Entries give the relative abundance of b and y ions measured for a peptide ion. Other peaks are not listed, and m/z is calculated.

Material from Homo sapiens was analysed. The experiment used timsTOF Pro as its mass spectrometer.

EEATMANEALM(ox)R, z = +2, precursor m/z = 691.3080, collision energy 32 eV
259.092	999	b2
322.154	316	y2
330.130	394	b3
431.177	324	b4
506.276	285	y4
562.218	398	b5
633.255	459	b6
635.318	229	y5
749.361	424	y6
820.398	839	y7
876.340	56	b8
951.439	350	y8
1052.486	260	y9
1123.523	285	y10

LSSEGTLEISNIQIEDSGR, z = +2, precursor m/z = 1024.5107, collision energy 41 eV
434.199	583	y4
563.242	629	y5
676.326	472	y6
688.351	999	b7
804.385	721	y7
817.394	731	b8
1031.512	83	y9
1118.544	305	y10
1360.670	407	y12
1631.823	204	y15

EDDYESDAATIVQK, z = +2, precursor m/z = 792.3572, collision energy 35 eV
275.171	445	y2
360.104	455	b3
374.240	330	y3
487.324	591	y4
523.167	366	b4
588.372	999	y5
652.210	361	b5
659.409	356	y6
730.446	314	y7
845.473	272	y8
854.269	371	b7
925.306	319	b8
932.505	303	y9
996.343	178	b9
1061.547	497	y10
1224.611	492	y11